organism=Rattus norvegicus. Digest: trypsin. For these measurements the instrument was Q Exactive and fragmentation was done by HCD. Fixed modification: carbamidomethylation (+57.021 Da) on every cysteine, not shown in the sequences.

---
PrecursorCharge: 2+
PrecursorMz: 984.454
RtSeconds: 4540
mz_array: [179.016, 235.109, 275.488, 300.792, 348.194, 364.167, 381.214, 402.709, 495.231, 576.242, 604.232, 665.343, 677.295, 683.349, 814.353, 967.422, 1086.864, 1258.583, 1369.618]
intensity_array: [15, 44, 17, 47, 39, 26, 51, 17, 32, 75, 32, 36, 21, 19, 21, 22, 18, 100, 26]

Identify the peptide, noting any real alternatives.
AYLM[Oxidation]SQPLAYHTPDCGK
Confidence: 99%
Other candidates: none found

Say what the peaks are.
364.167 is y3 +CGK; 576.242 is y5 +PD; 677.295 is y6 +T; 814.353 is y7 +H; 1258.583 is y11; 235.109 is b2 +AY; 348.194 is b3 +L; 495.231 is b4 +M[Oxidation]; 1369.618 is y12-NH3

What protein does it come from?
Betaine--homocysteine S-methyltransferase 1 (rCG_44400, A6I4V3), residues 242 to 258 (other genes whose proteins hold it: 1).

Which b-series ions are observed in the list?
b2, b3 and b4.

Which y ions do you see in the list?
y3, y5, y6, y7 and y11.

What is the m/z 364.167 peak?
mz=364.167; ion=y3; description=the last 3 residues (CGK), charge 1+